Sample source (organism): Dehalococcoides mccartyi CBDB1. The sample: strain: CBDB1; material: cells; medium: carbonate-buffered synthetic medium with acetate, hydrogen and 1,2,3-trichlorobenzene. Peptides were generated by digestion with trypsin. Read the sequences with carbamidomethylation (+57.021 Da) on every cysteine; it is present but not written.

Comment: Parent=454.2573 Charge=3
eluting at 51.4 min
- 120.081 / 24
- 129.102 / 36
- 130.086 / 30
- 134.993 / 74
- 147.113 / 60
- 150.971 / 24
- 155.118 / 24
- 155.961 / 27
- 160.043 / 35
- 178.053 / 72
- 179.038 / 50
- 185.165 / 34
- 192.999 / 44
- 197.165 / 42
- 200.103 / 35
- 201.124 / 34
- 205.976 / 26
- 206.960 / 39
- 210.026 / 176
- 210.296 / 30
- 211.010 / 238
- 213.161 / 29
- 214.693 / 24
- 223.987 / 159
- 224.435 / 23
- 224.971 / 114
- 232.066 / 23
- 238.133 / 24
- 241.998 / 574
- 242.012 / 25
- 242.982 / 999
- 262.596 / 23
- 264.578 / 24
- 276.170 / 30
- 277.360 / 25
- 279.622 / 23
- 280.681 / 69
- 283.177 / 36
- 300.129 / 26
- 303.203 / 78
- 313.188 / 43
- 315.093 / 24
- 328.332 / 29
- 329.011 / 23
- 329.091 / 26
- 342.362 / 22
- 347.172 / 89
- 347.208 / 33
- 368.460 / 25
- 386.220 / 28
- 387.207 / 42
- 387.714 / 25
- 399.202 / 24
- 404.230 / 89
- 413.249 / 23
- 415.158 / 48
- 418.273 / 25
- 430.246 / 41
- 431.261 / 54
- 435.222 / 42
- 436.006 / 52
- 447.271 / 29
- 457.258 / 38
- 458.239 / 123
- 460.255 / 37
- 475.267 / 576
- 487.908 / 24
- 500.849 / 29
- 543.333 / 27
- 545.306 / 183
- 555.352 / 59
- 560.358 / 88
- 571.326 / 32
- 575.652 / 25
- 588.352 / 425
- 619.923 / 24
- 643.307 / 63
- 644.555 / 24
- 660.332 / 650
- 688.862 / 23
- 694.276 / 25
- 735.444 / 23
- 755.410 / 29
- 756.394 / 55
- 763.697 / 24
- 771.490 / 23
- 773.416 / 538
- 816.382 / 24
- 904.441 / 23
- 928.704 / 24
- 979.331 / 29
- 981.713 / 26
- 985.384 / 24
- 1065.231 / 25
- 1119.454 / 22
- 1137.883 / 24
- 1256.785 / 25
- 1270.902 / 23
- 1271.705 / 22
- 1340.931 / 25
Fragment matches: y1 (147.113), y3 (303.203), y4 (431.261), y5 (545.306), y6 (660.332), y7 (773.416), b2 (276.170), b3 (404.230), b4 (475.267), b5 (588.352), y1-H2O (129.102), y1-NH3 (130.086), y4-H2O (413.249), y6-NH3 (643.307), y7-H2O (755.410), y7-NH3 (756.394), b3-H2O (386.220), b4-H2O (457.258), b4-NH3 (458.239), b5-NH3 (571.326), a4 (447.271), a5 (560.358), QA internal (200.103), NQG internal (300.129), QAI internal (313.188), FQA internal (347.172), NQGV internal (399.202), DNQG internal (415.158), FQAI internal (460.255), F immonium (120.081)
Proposed peptide: KFQAILDNQGVK
Reliability: 99%
PTMs: none | Monoisotopic mass: 1359.7510 Da | Matched intensity: 46% | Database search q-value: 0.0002 | Residues the ladder does not order: K1-F2, G10-V11